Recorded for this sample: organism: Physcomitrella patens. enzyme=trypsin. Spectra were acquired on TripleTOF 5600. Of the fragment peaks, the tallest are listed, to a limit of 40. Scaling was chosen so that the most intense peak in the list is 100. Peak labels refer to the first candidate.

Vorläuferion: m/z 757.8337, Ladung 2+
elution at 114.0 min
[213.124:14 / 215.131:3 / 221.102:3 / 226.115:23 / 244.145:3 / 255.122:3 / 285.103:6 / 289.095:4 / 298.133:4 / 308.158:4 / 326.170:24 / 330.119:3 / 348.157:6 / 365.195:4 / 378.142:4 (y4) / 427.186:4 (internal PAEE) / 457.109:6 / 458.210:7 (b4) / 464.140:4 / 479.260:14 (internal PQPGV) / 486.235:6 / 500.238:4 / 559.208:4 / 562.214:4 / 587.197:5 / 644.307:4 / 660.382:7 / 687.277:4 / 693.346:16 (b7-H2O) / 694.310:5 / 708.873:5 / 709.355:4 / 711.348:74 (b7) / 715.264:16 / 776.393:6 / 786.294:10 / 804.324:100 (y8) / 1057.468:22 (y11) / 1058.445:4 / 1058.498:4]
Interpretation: MTPQPGVPAEEC(cam)GAA
Certainty: tentative
Competing matches: none